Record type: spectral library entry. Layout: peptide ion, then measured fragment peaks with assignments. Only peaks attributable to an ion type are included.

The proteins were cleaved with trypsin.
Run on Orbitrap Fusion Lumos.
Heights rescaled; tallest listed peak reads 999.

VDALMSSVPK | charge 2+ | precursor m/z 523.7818
129.102 ... 624 [y1-H2O]
147.113 ... 396 [y1]
187.107 ... 397 [a2]
215.102 ... 795 [b2]
244.165 ... 999 [y2]
286.139 ... 679 [b3]
517.296 ... 389 [y5]
648.338 ... 951 [y6]
761.425 ... 370 [y7]
832.458 ... 799 [y8]
947.484 ... 678 [y9]
Probability: 0.99

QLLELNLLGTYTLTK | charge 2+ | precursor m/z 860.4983
101.071 ... 114 [a1]
129.102 ... 237 [y1-H2O]
136.076 ... 174 [Imm-Y]
147.113 ... 231 [y1]
214.155 ... 999 [a2]
224.139 ... 338 [b2-H2O]
228.135 ... 223 [internal-LN]
242.150 ... 512 [b2]
243.132 ... 369 [internal-LE]
248.160 ... 401 [y2]
338.205 ... 511 [b3-NH3]
355.234 ... 465 [b3]
361.243 ... 306 [y3]
462.293 ... 282 [y4]
467.247 ... 279 [b4-NH3]
783.418 ... 918 [y7]
896.509 ... 557 [y8]
1009.592 ... 258 [y9]
1123.634 ... 374 [y10]
1236.726 ... 350 [y11]
1365.757 ... 236 [y12]
1478.854 ... 337 [y13]
Probability: 0.99

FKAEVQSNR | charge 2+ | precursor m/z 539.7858
120.081 ... 100 [Imm-F]
175.119 ... 88 [y1]
228.134 ... 34 [internal-VQ]
259.143 ... 41 [b2-NH3]
276.170 ... 132 [b2]
347.208 ... 46 [b3]
357.175 ... 27 [internal-EVQ]
376.194 ... 37 [y3]
504.252 ... 80 [y4]
603.321 ... 157 [y5]
732.362 ... 239 [y6]
803.399 ... 999 [y7]
931.495 ... 228 [y8]
Probability: 0.99

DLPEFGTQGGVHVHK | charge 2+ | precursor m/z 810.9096
110.071 ... 174 [Imm-H]
199.107 ... 432 [internal-PE-CO]
201.123 ... 542 [a2]
227.102 ... 999 [internal-PE]
229.118 ... 100 [b2]
237.134 ... 89 [internal-VH]
266.160 ... 209 [y2-H2O]
284.171 ... 462 [y2]
374.169 ... 265 [internal-PEF]
383.239 ... 157 [y3]
455.213 ... 87 [b4]
520.298 ... 244 [y4]
676.389 ... 91 [y6]
733.410 ... 383 [y7]
844.438 ... 263 [y8-NH3]
861.463 ... 114 [y8]
962.515 ... 183 [y9]
1001.525 ... 147 [y10-H2O]
1019.532 ... 904 [y10]
1166.603 ... 974 [y11]
1277.629 ... 164 [y12-H2O]
1295.647 ... 202 [y12]
1374.690 ... 269 [y13-H2O]
1392.698 ... 931 [y13]
Probability: 0.99